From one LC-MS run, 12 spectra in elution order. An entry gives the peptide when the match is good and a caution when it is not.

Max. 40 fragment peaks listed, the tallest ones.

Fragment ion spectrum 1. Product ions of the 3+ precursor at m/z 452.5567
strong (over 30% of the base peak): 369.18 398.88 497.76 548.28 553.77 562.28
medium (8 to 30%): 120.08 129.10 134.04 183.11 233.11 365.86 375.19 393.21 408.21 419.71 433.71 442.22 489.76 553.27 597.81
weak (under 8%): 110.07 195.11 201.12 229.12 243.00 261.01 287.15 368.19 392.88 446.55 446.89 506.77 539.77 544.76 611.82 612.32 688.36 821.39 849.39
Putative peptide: FRGRMSMKEVD [probable, 95%]
Theoretical neutral mass: 1354.6486 Da | Backbone bonds with an ion: 5 of 10
Fragment ions: imm F at 120.08, y1 at 134.04, int. EV-CO at 201.12, int. EV at 229.12, y2 at 233.11, b2-NH3 at 287.15, b6++ at 368.19, b7++ at 433.71, prec-H2O+++ at 446.55, prec-H2O+++ isotope at 446.89, b8++ at 497.76, b9-H2O++ at 553.27, b9-NH3++ at 553.77, b9++ at 562.28, b10++ at 611.82, b10++ isotope at 612.32, b7-NH3 at 849.39

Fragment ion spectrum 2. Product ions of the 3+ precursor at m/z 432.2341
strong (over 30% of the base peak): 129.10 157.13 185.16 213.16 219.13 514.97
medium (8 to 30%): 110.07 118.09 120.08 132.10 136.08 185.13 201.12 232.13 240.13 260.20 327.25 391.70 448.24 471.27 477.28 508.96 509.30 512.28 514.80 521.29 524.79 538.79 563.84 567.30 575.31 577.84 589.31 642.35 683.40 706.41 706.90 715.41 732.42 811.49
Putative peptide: LSASVGLSVDFTV [favoured, 80%]; anything else [outside chance, 20%]
Fragment ions: y1 at 118.09, imm F at 120.08, b2 at 201.12, y2 at 219.13, b8 at 715.41

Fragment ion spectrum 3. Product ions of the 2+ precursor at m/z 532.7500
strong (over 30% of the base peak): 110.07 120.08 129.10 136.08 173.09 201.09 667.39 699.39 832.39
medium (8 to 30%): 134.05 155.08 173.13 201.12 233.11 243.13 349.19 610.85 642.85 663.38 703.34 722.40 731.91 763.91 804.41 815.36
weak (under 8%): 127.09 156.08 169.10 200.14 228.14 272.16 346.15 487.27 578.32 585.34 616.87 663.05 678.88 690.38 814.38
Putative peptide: KMNLSEEVD [probable, 90%]
Theoretical neutral mass: 1063.4856 Da | Backbone bonds with an ion: 4 of 8
Fragment ions: y1 at 134.05, y2 at 233.11, b4 at 487.27, b6 at 703.34, b7-H2O at 814.38, b7-NH3 at 815.36, b7 at 832.39

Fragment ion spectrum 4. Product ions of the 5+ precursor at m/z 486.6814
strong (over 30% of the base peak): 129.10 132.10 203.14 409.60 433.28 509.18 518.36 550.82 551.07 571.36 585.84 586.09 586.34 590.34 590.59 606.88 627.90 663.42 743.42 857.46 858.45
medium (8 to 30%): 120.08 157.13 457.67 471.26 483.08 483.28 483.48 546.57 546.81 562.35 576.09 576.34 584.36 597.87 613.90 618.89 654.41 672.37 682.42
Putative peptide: KKFGNPGERLRKKKWDLSEL [uncertain, 60%]; anything else [uncertain, 40%]
Fragment ions: imm F at 120.08, b2++ at 129.10, y1 at 132.10, prec-H2O^5 at 483.08, prec-NH3^5 at 483.28, prec-NH3^5 isotope at 483.48, b6 at 672.37, b8 at 858.45

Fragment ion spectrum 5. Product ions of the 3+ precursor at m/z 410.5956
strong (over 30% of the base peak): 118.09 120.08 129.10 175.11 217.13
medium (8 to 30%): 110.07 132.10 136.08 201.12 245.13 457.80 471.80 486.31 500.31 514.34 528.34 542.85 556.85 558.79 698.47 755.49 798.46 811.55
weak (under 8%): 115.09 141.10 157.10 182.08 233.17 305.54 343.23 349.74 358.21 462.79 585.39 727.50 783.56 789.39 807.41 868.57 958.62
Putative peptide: ARTKKIPFLGV [probable, 95%]
Theoretical neutral mass: 1228.7656 Da | Backbone bonds with an ion: 5 of 10
Fragment ions: y1 at 118.09, imm F at 120.08, y2-H2O at 157.10, y2 at 175.11, b6++ at 349.74, int. IPF at 358.21, b8-H2O++ at 462.79, b8++ at 471.80, int. RTKK at 514.34, b9++ at 528.34, b10++ at 556.85, b5 at 585.39, b6 at 698.47

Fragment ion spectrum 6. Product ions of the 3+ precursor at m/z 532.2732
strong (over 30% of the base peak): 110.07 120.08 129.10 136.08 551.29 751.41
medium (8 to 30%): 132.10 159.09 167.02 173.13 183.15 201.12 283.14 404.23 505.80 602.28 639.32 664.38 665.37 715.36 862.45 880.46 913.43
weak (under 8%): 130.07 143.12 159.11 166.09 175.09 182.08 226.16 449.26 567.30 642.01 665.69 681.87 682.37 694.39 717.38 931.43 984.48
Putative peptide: TKDEQLESLFQRT [secure, 98%]
Theoretical neutral mass: 1593.7999 Da | Backbone bonds with an ion: 6 of 12
Fragment ions: imm F at 120.08, int. SL-CO at 173.13, int. SL at 201.12, y3 at 404.23, y4 at 551.29, b5 at 602.28, y5 at 664.38, b6 at 715.36, y6 at 751.41, y7-H2O at 862.45, y7 at 880.46, b8-H2O at 913.43, b8 at 931.43

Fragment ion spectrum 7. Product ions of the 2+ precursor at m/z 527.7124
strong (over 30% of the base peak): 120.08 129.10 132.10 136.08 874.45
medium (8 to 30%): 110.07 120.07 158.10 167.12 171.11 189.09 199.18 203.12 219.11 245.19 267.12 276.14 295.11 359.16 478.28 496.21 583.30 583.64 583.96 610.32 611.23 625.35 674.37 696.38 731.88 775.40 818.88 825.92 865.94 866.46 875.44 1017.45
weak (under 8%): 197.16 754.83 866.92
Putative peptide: unidentified

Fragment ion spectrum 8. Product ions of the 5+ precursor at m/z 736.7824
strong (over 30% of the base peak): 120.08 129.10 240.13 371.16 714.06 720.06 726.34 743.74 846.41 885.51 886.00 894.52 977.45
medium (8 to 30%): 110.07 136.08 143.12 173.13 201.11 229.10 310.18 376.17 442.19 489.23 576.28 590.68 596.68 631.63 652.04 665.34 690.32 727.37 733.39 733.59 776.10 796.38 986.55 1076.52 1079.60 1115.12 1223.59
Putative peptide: unassigned

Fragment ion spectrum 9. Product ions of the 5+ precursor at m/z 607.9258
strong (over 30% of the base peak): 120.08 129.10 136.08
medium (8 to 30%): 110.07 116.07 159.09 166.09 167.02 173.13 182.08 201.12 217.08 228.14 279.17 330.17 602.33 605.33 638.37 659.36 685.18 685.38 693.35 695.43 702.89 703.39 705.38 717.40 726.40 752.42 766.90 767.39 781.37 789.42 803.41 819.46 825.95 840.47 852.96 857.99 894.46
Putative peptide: ERRNIHKLLDEVFFSEKIYKLNED [probable, 90%]
Theoretical neutral mass: 3034.5876 Da | Backbone bonds with an ion: 6 of 23
Fragment ions: imm H at 110.07, imm F at 120.08, imm Y at 136.08, b10++ at 638.37, y11++ at 693.35, b11++ at 702.89, b11++ isotope at 703.39, b12++ at 752.42, y12++ at 766.90, y6 at 781.37, b6-NH3 at 789.42, b13++ at 825.95, y7 at 894.46

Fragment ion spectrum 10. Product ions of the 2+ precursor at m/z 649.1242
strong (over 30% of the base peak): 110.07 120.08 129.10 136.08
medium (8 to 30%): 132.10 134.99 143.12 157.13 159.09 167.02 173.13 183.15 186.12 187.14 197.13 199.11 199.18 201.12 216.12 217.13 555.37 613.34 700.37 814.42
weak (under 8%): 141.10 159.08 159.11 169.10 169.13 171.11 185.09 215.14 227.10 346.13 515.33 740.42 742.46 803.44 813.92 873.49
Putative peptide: no peptide assigned

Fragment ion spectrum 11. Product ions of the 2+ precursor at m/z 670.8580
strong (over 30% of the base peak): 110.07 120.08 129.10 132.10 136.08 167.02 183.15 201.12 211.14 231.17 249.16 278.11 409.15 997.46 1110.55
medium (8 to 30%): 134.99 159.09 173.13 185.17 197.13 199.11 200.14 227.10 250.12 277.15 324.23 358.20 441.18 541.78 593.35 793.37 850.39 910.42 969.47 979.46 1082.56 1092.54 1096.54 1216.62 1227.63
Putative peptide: LSDDSKFGFIVI [secure, 99%]
Theoretical neutral mass: 1339.7024 Da | Backbone bonds with an ion: 7 of 11
Fragment ions: imm F at 120.08, y1 at 132.10, a2 at 173.13, b2 at 201.12, y2 at 231.17, b7 at 793.37, b8 at 850.39, a9 at 969.47, b9-H2O at 979.46, b9 at 997.46, a10 at 1082.56, b10-H2O at 1092.54, b10 at 1110.55, y11 at 1227.63

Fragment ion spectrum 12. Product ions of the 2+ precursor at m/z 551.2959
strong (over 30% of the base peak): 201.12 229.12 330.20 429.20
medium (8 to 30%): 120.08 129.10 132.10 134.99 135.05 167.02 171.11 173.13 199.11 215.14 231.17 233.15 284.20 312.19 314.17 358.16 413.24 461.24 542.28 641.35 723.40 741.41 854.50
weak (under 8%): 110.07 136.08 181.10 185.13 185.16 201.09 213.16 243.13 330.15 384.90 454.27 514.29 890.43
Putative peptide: DLEALVMPTL [secure, 99%]
Theoretical neutral mass: 1100.5787 Da | Backbone bonds with an ion: 8 of 9
Fragment ions: y1 at 132.10, int. PT-CO at 171.11, int. PT-H2O at 181.10, int. AL at 185.13, int. LV-CO at 185.16, int. PT at 199.11, a2 at 201.12, int. LV at 213.16, y2-H2O at 215.14, b2 at 229.12, y2 at 233.15, int. LE at 243.13, int. ALV at 284.20, y3-H2O at 312.19, int. LEA at 314.17, int. MPT at 330.15, y3 at 330.20, b3 at 358.16, int. EALV at 413.24, b4 at 429.20, y4 at 461.24, a5 at 514.29, b5 at 542.28, b6 at 641.35

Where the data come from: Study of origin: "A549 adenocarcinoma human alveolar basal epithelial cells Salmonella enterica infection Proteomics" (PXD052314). Organisms in this study: Escherichia coli and Homo sapiens. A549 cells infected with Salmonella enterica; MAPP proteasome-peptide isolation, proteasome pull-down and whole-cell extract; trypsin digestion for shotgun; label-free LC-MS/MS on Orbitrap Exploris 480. Experimental condition: strain: A549; material: cells. Digestion enzyme: none used. Fragment spectra were generated by HCD and measured on Orbitrap Exploris 480.